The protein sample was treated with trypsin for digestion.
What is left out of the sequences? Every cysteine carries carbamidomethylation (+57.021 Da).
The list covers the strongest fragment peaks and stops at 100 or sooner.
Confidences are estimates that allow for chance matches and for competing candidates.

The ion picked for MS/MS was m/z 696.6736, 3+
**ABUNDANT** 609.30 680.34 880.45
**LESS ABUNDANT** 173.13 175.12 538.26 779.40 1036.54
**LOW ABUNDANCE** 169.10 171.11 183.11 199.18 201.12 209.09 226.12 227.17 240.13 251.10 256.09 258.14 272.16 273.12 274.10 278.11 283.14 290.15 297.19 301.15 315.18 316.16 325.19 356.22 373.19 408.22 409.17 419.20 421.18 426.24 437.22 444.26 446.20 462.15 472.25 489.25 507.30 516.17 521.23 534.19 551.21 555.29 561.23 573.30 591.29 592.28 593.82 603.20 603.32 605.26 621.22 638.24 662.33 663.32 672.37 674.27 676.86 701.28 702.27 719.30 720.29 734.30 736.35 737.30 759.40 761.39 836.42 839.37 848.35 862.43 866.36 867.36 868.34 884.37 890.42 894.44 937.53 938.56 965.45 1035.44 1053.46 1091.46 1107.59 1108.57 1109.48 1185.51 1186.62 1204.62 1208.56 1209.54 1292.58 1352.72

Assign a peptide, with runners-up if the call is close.
GTDYNSVFPAGVTVAATFDR
Certainty: very strong, 99%
Not ruled out: nothing close

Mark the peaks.
680.34	y6
609.30	y5
880.45	y8
779.40	y7
175.12	y1
538.26	y4
1036.54	y10
173.13	internal-VT-28
1204.62	y12
226.12	internal-PAG
325.19	internal-PAGV
1109.48	b11
437.22	y3
1107.59	y11
256.09	b3-18
884.37	b8
720.29	b7-17
169.10	internal-PA
867.36	b8-17
201.12	internal-VT
240.13	internal-GVT-18
274.10	b3
866.36	b8-18
719.30	b7-18
426.24	internal-PAGVT
662.33	y6-18
290.15	y2
183.11	internal-VT-18
521.23	y4-17
862.43	y8-18
301.15	internal-NSV
1292.58	b13-17
1186.62	y12-18
373.19	internal-FPAG
551.21	b5
316.16	internal-FPA
273.12	y2-17
592.28	y5-17
663.32	y6-17
761.39	y7-18
534.19	b5-17
171.11	internal-VA
591.29	y5-18
1208.56	b12
278.11	internal-YN
638.24	b6
593.82	y12-18^2+
1035.44	b10-17
283.14	internal-NSV-18
272.16	internal-TVA
258.14	internal-GVT
621.22	b6-17

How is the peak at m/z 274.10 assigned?
The peak at m/z 274.10 is b3: the first 3 residues (GTD), charge 1+.

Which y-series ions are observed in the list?
y1, y2, y3, y4, y5, y6, y7, y8, y10, y11 and y12.